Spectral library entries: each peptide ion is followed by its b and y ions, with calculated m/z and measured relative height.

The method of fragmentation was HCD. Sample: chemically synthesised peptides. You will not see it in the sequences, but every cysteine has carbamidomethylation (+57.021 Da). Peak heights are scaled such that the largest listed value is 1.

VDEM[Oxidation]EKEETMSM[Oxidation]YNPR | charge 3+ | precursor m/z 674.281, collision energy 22
m/z 215.103: 0.128 = b_2
m/z 272.172: 0.454 = y_2
m/z 386.215: 0.160 = y_3
m/z 392.176: 0.521 = y_6++
m/z 457.697: 0.177 = y_7++
m/z 503.705: 0.124 = b_8++
m/z 549.278: 0.525 = y_4
m/z 554.229: 0.164 = b_9++
m/z 620.223: 0.101 = b_5
m/z 663.265: 0.336 = b_11++
m/z 696.313: 0.346 = y_5
m/z 736.783: 0.178 = b_12++
m/z 765.832: 0.100 = y_12++
m/z 783.345: 1.000 = y_6
m/z 839.349: 0.164 = y_13++
m/z 875.336: 0.166 = b_14++
m/z 903.871: 0.361 = y_14++
m/z 914.386: 0.172 = y_7
m/z 961.384: 0.544 = y_15++
m/z 1107.451: 0.322 = b_9
m/z 1238.492: 0.128 = b_10

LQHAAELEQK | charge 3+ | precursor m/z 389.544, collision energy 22
m/z 147.113: 0.203 = y_1
m/z 190.108: 0.034 = b_3++
m/z 202.611: 0.015 = y_3++
m/z 225.627: 0.093 = b_4++
m/z 242.150: 0.069 = b_2
m/z 259.153: 0.298 = y_4++
m/z 261.145: 0.223 = b_5++
m/z 275.171: 0.401 = y_2
m/z 323.674: 0.033 = y_5++
m/z 325.666: 0.417 = b_6++
m/z 379.209: 0.290 = b_3
m/z 382.208: 0.128 = b_7++
m/z 394.711: 0.030 = y_7++
m/z 404.214: 0.498 = y_3
m/z 446.730: 0.097 = b_8++
m/z 450.246: 0.204 = b_4
m/z 463.241: 0.372 = y_8++
m/z 510.759: 0.077 = b_9++
m/z 517.298: 1.000 = y_4
m/z 521.283: 0.341 = b_5
m/z 527.270: 0.586 = y_9++
m/z 646.341: 0.563 = y_5
m/z 650.326: 0.709 = b_6
m/z 717.378: 0.175 = y_6
m/z 763.410: 0.127 = b_7
m/z 788.415: 0.164 = y_7
m/z 892.452: 0.056 = b_8

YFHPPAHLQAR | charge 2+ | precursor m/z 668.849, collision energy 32
m/z 175.119: 0.016 = y_1
m/z 246.156: 0.007 = y_2
m/z 311.139: 0.008 = b_2
m/z 312.682: 0.010 = y_5++
m/z 348.201: 0.006 = y_6++
m/z 374.215: 0.011 = y_3
m/z 396.727: 0.064 = y_7++
m/z 445.254: 0.508 = y_8++
m/z 448.198: 0.452 = b_3
m/z 487.299: 0.014 = y_4
m/z 513.783: 0.161 = y_9++
m/z 545.251: 0.009 = b_4
m/z 587.317: 0.014 = y_10++
m/z 624.358: 0.019 = y_5
m/z 695.395: 0.029 = y_6
m/z 792.448: 0.202 = y_7
m/z 889.500: 1.000 = y_8
m/z 963.484: 0.008 = b_8
m/z 1026.559: 0.038 = y_9

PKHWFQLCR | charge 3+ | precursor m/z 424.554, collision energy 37
m/z 168.078: 0.009 = y_2++
m/z 175.119: 0.675 = y_1
m/z 224.620: 0.027 = y_3++
m/z 226.155: 0.461 = b_2
m/z 275.150: 0.051 = b_4++
m/z 335.150: 0.616 = y_2
m/z 348.684: 0.029 = b_5++
m/z 363.214: 0.158 = b_3
m/z 412.714: 0.011 = b_6++
m/z 448.234: 1.000 = y_3
m/z 523.753: 0.068 = y_7++
m/z 549.293: 0.069 = b_4
m/z 576.292: 0.825 = y_4
m/z 587.801: 0.010 = y_8++
m/z 696.362: 0.015 = b_5
m/z 723.361: 0.604 = y_5
m/z 909.440: 0.450 = y_6
m/z 1046.499: 0.034 = y_7

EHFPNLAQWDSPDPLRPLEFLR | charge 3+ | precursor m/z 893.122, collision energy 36
m/z 175.119: 0.233 = y_1
m/z 267.109: 1.000 = b_2
m/z 414.177: 0.549 = b_3
m/z 435.271: 0.090 = y_3
m/z 570.848: 0.907 = y_9++
m/z 677.398: 0.031 = y_5
m/z 720.404: 0.499 = y_12++
m/z 774.451: 0.223 = y_6
m/z 777.917: 0.040 = y_13++
m/z 870.957: 0.050 = y_14++
m/z 934.986: 0.072 = y_15++
m/z 970.505: 0.077 = y_16++
m/z 1027.047: 0.036 = y_17++
m/z 1084.068: 0.052 = y_18++
m/z 1132.595: 0.364 = y_19++
m/z 1140.689: 0.338 = y_9
m/z 1206.129: 0.109 = y_20++

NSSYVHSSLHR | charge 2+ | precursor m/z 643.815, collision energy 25
m/z 175.119: 0.271 = y_1
m/z 202.082: 0.105 = b_2
m/z 289.114: 0.054 = b_3
m/z 312.178: 0.050 = y_2
m/z 368.696: 0.078 = y_6++
m/z 418.230: 0.071 = y_7++
m/z 452.178: 0.167 = b_4
m/z 499.762: 0.203 = y_8++
m/z 512.294: 0.090 = y_4
m/z 543.278: 0.482 = y_9++
m/z 551.246: 0.228 = b_5
m/z 586.794: 0.239 = y_10++
m/z 599.326: 0.459 = y_5
m/z 688.305: 0.236 = b_6
m/z 736.385: 1.000 = y_6
m/z 835.453: 0.424 = y_7
m/z 975.453: 0.083 = b_9
m/z 998.517: 0.242 = y_8
m/z 1085.549: 0.098 = y_9

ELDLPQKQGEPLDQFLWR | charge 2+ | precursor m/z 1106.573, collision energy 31
m/z 175.119: 0.156 = y_1
m/z 243.134: 0.028 = b_2
m/z 358.161: 0.337 = b_3
m/z 361.198: 0.110 = y_2
m/z 471.245: 0.059 = b_4
m/z 474.282: 0.080 = y_3
m/z 568.298: 0.021 = b_5
m/z 621.351: 0.066 = y_4
m/z 696.356: 0.019 = b_6
m/z 732.372: 0.035 = b_13++
m/z 749.409: 0.476 = y_5
m/z 758.899: 0.202 = y_12++
m/z 822.928: 0.031 = y_13++
m/z 824.451: 0.023 = b_7
m/z 864.436: 0.072 = y_6
m/z 871.455: 1.000 = y_14++
m/z 927.997: 0.426 = y_15++
m/z 952.510: 0.102 = b_8
m/z 977.520: 0.029 = y_7
m/z 985.510: 0.071 = y_16++
m/z 1009.531: 0.023 = b_9
m/z 1042.052: 0.035 = y_17++
m/z 1074.573: 0.791 = y_8
m/z 1138.574: 0.105 = b_10
m/z 1203.616: 0.099 = y_9
m/z 1235.627: 0.012 = b_11
m/z 1260.637: 0.599 = y_10
m/z 1348.711: 0.009 = b_12
m/z 1388.696: 0.382 = y_11
m/z 1463.738: 0.064 = b_13
m/z 1516.791: 0.173 = y_12
m/z 1644.849: 0.067 = y_13
m/z 1741.902: 0.295 = y_14

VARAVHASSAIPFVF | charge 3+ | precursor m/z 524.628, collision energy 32
m/z 166.086: 0.449 = y_1
m/z 265.155: 0.151 = y_2
m/z 317.693: 0.032 = b_6++
m/z 353.211: 0.042 = b_7++
m/z 396.727: 0.100 = b_8++
m/z 398.251: 0.004 = b_4
m/z 440.243: 0.226 = b_9++
m/z 475.762: 1.000 = b_10++
m/z 497.319: 0.018 = b_5
m/z 509.276: 0.035 = y_4
m/z 532.304: 0.838 = b_11++
m/z 580.830: 0.231 = b_12++
m/z 634.378: 0.032 = b_6
m/z 654.365: 0.090 = b_13++
m/z 705.415: 0.018 = b_7
m/z 792.448: 0.006 = b_8
m/z 879.480: 0.006 = b_9
m/z 950.517: 0.085 = b_10
m/z 1063.601: 0.229 = b_11

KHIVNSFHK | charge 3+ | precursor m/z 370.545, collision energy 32
m/z 147.113: 0.309 = y_1
m/z 259.640: 0.055 = y_4++
m/z 266.161: 1.000 = b_2
m/z 284.172: 0.702 = y_2
m/z 379.245: 0.427 = b_3
m/z 431.240: 0.214 = y_3
m/z 478.314: 0.075 = b_4
m/z 491.267: 0.053 = y_8++
m/z 518.272: 0.429 = y_4
m/z 632.315: 0.232 = y_5
m/z 731.383: 0.193 = y_6

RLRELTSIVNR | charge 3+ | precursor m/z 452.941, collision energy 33
m/z 175.119: 1.000 = y_1
m/z 213.650: 0.183 = b_3++
m/z 278.172: 0.188 = b_4++
m/z 289.162: 0.192 = y_2
m/z 334.714: 0.083 = b_5++
m/z 388.230: 0.691 = y_3
m/z 428.754: 0.405 = b_7++
m/z 485.296: 0.587 = b_8++
m/z 501.314: 0.349 = y_4
m/z 534.830: 0.297 = b_9++
m/z 588.346: 0.679 = y_5
m/z 591.851: 0.525 = b_10++
m/z 600.857: 0.562 = y_10++
m/z 689.394: 0.429 = y_6
m/z 802.478: 0.114 = y_7